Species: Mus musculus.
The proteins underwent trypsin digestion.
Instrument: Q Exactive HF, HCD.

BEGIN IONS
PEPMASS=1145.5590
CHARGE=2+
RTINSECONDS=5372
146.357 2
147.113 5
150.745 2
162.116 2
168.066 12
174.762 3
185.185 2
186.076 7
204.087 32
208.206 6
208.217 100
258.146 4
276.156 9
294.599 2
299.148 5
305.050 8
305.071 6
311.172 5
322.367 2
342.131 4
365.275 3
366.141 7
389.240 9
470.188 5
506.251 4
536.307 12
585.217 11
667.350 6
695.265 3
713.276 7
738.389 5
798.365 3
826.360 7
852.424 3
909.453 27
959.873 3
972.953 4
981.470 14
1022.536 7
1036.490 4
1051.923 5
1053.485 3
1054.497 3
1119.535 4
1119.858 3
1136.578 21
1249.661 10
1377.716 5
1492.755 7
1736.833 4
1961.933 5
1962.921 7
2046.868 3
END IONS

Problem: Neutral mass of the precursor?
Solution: Taking the proton mass 1.00728 off the m/z and then multiplying by 2 gives 2289.103 Da.

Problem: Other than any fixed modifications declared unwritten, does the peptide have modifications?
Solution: The answer is no.

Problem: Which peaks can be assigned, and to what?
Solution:
147.113,y1 +K
276.156,y2 +E
389.240,y3 +I
536.307,y4 +F
667.350,y5 +M
738.389,y6 +A
852.424,y7 +N
909.453,y8 +G
1022.536,y9 +I
1136.578,y10 +N
1249.661,y11 +I
1377.716,y12 +Q
1492.755,y13 +D
1961.933,y17
981.470,y17^2
798.365,b7
258.146,y2-18
972.953,y17-17^2
1036.490,y18-18^2
311.172,b3-18
342.131,int(PED)
470.188,int(QPED)
585.217,int(PEDQD)
713.276,int(PEDQDQ)
1962.921,y17 13C

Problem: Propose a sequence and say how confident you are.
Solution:
1. LSQPEDQDQINIGNAMFIEK [confident]